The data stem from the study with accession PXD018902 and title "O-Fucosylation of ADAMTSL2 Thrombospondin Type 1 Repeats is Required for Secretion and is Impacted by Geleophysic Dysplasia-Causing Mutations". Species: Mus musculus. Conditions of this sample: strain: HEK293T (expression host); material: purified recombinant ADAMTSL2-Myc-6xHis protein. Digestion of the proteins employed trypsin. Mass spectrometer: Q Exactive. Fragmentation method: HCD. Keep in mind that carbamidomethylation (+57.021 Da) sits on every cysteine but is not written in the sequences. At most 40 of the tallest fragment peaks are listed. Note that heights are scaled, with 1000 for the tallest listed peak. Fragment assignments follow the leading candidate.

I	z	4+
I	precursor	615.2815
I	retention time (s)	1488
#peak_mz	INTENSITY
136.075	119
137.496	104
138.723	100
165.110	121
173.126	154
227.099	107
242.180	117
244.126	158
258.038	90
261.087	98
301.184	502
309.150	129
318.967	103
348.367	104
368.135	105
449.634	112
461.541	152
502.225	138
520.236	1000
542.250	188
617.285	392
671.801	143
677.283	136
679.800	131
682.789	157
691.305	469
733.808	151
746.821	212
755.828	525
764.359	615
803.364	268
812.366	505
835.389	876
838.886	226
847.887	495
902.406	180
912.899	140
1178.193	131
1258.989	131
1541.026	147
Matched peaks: 301.184 is y3 | 677.283 is y6 | 902.406 is y8 | 755.828 is y13²⁺ | 812.366 is y14²⁺ | 847.887 is y15²⁺ | 244.126 is b2 | 520.236 is b4 | 617.285 is b5 | 309.150 is b5²⁺ | 764.359 is b6 | 835.389 is b7 | 671.801 is b11²⁺ | 746.821 is y13-H2O²⁺ | 803.364 is y14-H2O²⁺ | 838.886 is y15-H2O²⁺ | 912.899 is y16-NH3²⁺ | 227.099 is b2-NH3 | 502.225 is b4-H2O
Best candidate: KDEFPFALEVQTLPQTCDGPK, carrying a calcium ion in place of two protons (+37.947 Da) at an undetermined site
Match confidence: very likely
Species: Bos taurus; Neutral mass: 2457.097 Da